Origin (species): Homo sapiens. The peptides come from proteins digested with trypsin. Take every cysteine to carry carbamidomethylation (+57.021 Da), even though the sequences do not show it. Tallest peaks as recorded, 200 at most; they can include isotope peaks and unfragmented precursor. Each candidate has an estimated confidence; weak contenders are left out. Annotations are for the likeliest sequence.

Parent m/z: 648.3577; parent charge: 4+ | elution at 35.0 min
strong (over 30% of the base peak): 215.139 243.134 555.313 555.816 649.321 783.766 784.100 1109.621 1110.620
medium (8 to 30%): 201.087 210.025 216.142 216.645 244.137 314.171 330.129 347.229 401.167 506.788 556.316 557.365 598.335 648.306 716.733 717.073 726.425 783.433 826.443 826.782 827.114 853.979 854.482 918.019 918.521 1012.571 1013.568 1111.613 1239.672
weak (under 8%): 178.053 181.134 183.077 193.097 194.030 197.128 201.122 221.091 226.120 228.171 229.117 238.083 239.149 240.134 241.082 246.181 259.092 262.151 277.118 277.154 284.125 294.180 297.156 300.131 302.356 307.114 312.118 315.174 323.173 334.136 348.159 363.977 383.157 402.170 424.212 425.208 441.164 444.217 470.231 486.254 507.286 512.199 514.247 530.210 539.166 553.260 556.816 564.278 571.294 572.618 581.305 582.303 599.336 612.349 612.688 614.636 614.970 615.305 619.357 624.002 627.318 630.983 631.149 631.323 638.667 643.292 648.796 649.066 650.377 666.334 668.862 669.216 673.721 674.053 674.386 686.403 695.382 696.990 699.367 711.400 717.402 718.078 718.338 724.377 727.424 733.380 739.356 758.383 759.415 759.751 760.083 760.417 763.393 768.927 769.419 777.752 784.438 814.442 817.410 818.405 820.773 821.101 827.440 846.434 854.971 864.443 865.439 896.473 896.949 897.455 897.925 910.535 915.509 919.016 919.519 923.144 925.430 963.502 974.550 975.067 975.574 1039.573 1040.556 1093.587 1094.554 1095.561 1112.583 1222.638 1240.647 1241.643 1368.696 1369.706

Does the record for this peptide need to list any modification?
Nope.

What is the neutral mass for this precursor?
2589.402 Da, found by subtracting 1.00728 from the m/z and multiplying the difference by 4.

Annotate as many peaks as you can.
246.18: y2+
347.23: y3+
557.37: y5+
686.40: y6+
915.51: y9+
1012.57: y10+
506.79: y10++
1109.62: y11+
555.31: y11++
619.36: y12++
768.93: y15++
853.98: y17++
918.02: y18++
612.35: y18+++
974.55: y19++
673.72: y20+++
716.73: y21+++
783.43: y23+++
826.44: y24+++
243.13: b2+
314.17: b3+
643.29: b6+
1222.64: b24++
228.17: y2-H2O+
425.21: b4-H2O+
215.14: a2+
183.08: internal EA-H2O
201.09: internal EA
201.12: internal TV
226.12: internal PGA
241.08: internal EE-H2O
259.09: internal EE
300.13: internal NGQ
312.12: internal EAE-H2O
323.17: internal PPGA
330.13: internal EAE
401.17: internal AEEA
553.26: internal PPGATE
216.14: a2+ isotope
244.14: b2+ isotope
315.17: b3+ isotope
402.17: internal AEEA isotope
507.29: y10++ isotope
555.82: y11++ isotope
556.32: y11++ 2nd isotope
556.82: y11++ 3rd isotope
612.69: y18+++ isotope
674.05: y20+++ isotope
674.39: y20+++ 2nd isotope
717.07: y21+++ isotope
717.40: y21+++ 2nd isotope
783.77: y23+++ isotope
784.10: y23+++ 2nd isotope
784.44: y23+++ 3rd isotope
826.78: y24+++ isotope
827.11: y24+++ 2nd isotope
854.48: y17++ isotope
918.52: y18++ isotope
919.02: y18++ 2nd isotope
919.52: y18++ 3rd isotope
1013.57: y10+ isotope
1110.62: y11+ isotope

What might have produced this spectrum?
IEAEEAIKGLNGQKPPGATEPITVK
Confidence in the match: 99%